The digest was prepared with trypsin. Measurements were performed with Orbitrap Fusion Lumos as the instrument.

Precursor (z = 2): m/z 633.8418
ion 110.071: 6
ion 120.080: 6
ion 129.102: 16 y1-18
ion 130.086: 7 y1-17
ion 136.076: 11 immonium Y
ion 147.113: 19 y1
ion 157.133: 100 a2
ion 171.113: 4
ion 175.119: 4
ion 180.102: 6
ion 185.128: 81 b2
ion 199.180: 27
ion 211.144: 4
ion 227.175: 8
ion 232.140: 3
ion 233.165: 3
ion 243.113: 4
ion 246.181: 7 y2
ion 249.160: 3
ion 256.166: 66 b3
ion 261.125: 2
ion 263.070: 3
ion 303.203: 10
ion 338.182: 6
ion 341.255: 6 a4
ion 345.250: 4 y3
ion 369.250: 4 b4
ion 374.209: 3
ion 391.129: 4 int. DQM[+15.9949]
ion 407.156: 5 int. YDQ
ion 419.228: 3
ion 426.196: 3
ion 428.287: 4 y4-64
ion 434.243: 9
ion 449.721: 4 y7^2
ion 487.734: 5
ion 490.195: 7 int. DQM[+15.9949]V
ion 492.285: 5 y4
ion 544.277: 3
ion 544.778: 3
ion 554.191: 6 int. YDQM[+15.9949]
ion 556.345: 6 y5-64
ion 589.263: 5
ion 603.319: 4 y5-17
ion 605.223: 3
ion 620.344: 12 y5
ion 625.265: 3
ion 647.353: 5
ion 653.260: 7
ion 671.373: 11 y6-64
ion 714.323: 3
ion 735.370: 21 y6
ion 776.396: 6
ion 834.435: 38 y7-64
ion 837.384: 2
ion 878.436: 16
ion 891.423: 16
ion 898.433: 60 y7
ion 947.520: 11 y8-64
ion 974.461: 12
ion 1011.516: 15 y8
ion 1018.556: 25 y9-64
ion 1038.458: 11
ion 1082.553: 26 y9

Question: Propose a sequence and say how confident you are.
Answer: AIAIYDQM[+15.9949]VVK
Match confidence: confident, 99%
Probably mixed in: LLM[+15.9949]DENVMGVK/2 at m/z 632.82, with 227.175 b2; 303.203 y3; 374.209 b3; 434.243 y4; 647.353 y6; 776.396 y7; 891.423 y8; 1038.458 y9